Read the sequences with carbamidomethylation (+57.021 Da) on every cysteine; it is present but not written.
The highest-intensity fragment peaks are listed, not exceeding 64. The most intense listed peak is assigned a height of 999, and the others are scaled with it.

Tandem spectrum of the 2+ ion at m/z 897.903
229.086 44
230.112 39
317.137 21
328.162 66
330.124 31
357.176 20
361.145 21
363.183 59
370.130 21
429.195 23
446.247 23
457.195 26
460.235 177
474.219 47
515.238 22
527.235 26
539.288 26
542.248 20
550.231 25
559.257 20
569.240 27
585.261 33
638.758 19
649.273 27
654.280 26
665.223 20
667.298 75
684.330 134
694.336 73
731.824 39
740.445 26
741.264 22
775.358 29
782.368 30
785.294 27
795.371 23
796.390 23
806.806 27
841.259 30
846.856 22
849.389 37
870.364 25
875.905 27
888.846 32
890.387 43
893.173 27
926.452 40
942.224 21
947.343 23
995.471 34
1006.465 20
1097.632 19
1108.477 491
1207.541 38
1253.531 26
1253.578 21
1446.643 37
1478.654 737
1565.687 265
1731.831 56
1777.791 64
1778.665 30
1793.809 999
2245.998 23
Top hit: TQSPGAEEEATSFPDTK, 85%
Chemical formula: C75H115N19O32 | Calculated monoisotopic mass: 1793.7956 Da | Explained intensity: 33% | Backbone bonds with an ion: 8 of 16 | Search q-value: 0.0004 | Protein: Synemin (Synm, Q70IV5) | Residues: 653-669 | Organism: Mus musculus | Termini: one end was not made by the enzyme | Stretches of unproven order: T1-Q2, P4-A6, E9-A10, S12-F13, D15-K17
Explained peaks: 363.183 = y3 | 460.235 = y4 | 694.336 = y6 | 795.371 = y7 | 995.471 = y9 | 1253.531 = y11 | 1478.654 = y14 | 1565.687 = y15 | 230.112 = b2 | 542.248 = b6 | 849.389 = y8-NH3 | 654.280 = b7-NH3

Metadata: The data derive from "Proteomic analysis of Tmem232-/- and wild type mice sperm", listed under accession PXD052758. The sample was taken from Mus musculus. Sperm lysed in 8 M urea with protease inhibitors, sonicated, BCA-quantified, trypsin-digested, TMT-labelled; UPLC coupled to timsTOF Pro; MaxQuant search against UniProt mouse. The sample: material: sperm from caudal epididymis; time: 8 weeks old; multiplexed genotypes: Tmem232 knockout and wild type. The sample was digested using trypsin. Spectra from timsTOF Pro. Charge deconvolution was applied to those fragments whose charge was readable.